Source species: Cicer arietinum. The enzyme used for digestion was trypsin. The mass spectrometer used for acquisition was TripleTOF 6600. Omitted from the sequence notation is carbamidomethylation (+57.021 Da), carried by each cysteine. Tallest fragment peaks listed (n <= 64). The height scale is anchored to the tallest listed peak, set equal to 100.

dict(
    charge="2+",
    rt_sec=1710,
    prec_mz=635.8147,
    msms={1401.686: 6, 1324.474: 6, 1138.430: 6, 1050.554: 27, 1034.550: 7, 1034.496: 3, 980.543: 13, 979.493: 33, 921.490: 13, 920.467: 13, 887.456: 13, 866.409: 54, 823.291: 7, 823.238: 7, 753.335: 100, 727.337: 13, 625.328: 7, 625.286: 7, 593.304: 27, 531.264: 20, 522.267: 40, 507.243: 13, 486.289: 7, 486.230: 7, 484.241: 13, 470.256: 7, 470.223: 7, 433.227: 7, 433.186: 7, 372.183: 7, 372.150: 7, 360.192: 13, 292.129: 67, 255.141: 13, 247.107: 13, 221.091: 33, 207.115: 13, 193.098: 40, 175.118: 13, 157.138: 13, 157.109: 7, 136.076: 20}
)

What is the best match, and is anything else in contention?
#1 GYALLCASYPR (confidence 99%)

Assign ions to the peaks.
753.335 y6, 292.129 b3, 866.409 y7, 193.098 a2, 522.267 y4, 221.091 b2, 979.493 y8, 593.304 y5, 1050.554 y9, 136.076 imm(Y), 175.118 y1, 255.141 y2-NH3, 157.109 y1-H2O